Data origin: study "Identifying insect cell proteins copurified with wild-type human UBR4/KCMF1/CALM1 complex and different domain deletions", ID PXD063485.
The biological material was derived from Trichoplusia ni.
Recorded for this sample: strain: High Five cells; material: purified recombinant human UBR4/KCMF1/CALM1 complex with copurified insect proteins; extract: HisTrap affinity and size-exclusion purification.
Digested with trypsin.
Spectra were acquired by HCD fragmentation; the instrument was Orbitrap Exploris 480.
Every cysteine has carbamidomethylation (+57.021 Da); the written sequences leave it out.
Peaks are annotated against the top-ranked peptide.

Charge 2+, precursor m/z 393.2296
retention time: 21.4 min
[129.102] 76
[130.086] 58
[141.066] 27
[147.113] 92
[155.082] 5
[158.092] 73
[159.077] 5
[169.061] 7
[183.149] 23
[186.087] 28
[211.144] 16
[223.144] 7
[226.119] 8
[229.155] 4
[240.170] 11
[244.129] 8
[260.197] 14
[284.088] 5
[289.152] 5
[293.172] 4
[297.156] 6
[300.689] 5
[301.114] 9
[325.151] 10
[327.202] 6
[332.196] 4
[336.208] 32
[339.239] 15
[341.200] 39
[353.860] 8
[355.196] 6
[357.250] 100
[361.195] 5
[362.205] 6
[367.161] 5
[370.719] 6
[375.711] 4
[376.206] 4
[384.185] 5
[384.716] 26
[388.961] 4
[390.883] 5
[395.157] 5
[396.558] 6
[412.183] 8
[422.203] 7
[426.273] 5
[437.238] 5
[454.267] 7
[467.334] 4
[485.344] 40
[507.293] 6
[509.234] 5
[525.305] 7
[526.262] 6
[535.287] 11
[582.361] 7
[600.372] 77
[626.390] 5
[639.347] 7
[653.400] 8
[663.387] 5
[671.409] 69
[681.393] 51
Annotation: [(147.113, "y1+ +K"), (260.197, "y2+ +I"), (357.250, "y3+ +P"), (485.344, "y4+ +K"), (600.372, "y5+ +D"), (300.689, "y5++"), (671.409, "y6+ +A"), (336.208, "y6++"), (186.087, "b2+ +NA"), (301.114, "b3+ +D"), (526.262, "b5+ +KP"), (639.347, "b6+ +I"), (129.102, "y1-H2O+"), (130.086, "y1-NH3+"), (339.239, "y3-H2O+"), (467.334, "y4-H2O+"), (582.361, "y5-H2O+"), (653.400, "y6-H2O+"), (327.202, "y6-H2O++"), (169.061, "b2-NH3+"), (284.088, "b3-NH3+"), (412.183, "b4-NH3+"), (509.234, "b5-NH3+"), (158.092, "a2+"), (384.716, "parent-NH3++"), (183.149, "internal PI-CO"), (211.144, "internal PI"), (244.129, "internal DK"), (454.267, "internal DKPI")]
Rank 1: NADKPIK [0.99]
Formula: C34H60N10O11; Monoisotopic mass: 784.4443 Da; Precursor error: +0.4 ppm; Share of listed intensity explained: 73%; Cleavages seen: 6 of 6; Protein match: F-box-like/WD repeat-containing protein TBL1XR1 (LOC113492719, A0A7E5VCX7); Location: 328-334; Peptide ends: one end was not made by the enzyme; Residues the ladder does not order: none